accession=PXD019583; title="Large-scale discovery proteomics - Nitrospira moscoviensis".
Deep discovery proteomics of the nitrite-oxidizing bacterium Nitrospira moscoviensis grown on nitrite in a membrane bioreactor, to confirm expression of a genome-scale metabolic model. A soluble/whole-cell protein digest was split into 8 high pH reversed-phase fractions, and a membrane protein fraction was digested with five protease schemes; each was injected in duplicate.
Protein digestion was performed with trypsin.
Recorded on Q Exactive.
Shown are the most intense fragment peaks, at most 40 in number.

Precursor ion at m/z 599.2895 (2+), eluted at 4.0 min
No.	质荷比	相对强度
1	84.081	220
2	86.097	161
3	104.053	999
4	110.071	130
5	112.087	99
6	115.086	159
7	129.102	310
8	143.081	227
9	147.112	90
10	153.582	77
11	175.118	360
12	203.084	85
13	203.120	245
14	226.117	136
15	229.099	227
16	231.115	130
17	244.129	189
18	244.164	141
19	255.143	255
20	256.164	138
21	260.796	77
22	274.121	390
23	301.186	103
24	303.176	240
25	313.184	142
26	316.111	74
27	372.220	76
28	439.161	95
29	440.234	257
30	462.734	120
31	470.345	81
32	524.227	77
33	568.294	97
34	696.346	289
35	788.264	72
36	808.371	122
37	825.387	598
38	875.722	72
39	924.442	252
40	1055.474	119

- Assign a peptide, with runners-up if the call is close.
  AAMVEQQHQR
Certainty: 0.99

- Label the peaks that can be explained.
  104.053 = M immonium; 825.387 = y6; 274.121 = b3; 175.118 = y1; 696.346 = y5; 440.234 = y3; 203.120 = internal-MV-28; 303.176 = y2; 143.081 = b2; 115.086 = a2; 231.115 = internal-MV; 110.071 = H immonium; 808.371 = y6-17; 462.734 = y7^2; 112.087 = R-17 immonium; 568.294 = y4; 203.084 = internal-AM

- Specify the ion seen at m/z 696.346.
  The peak at m/z 696.346 is y5: the last 5 residues (QQHQR), charge 1+.